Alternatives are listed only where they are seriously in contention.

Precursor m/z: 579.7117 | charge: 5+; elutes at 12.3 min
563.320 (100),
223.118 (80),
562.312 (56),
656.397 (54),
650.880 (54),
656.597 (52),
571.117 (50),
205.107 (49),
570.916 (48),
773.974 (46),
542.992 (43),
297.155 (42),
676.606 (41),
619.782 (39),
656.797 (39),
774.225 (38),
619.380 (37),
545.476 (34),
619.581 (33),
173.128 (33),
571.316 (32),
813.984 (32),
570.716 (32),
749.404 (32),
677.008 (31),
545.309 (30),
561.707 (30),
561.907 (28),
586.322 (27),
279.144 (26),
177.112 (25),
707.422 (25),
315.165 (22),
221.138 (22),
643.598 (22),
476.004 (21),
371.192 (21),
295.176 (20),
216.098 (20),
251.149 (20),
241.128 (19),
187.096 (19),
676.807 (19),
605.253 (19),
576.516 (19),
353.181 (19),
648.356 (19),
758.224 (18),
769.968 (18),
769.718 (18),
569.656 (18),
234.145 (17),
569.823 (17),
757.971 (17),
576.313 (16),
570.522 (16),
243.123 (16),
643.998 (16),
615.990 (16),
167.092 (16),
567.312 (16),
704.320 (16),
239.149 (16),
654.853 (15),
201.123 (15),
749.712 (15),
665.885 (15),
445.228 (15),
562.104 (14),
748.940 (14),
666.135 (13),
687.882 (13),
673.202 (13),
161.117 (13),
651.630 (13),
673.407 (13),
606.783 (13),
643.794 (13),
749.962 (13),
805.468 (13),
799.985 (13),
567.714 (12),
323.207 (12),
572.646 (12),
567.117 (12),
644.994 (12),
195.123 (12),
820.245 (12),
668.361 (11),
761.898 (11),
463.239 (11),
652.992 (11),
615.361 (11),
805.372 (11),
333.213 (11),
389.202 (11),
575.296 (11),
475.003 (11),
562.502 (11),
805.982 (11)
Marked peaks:
  234.145 y2 +SK
  333.213 y3 +V
  648.356 y6 +DSL
  749.404 y7 +T
  586.322 b10++
  654.853 b11++ +H
  761.898 b13++ +VD
Candidates:
#1 RNIRNM[+15.9949]SVIAHVDHGKSTLTDSLVSK: 90%
Mods: oxidation on M6
Molecular formula: C121H208N40O40S
Error: +1.0 ppm
Share of listed intensity explained: 6%
Bonds covered: 7 of 25
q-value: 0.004
Species: Drosophila melanogaster
Measured neutral mass: 2893.522 Da

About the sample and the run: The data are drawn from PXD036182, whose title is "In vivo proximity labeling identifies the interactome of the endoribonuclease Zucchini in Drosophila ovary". organism=Drosophila melanogaster. The sample: material: ovary; genotype: transgenic Zucchini-TurboID; treatment: bait: Zucchini-TurboID; extract: streptavidin-enriched biotinylated peptides. The protease used was trypsin. Measured on Orbitrap Eclipse (HCD).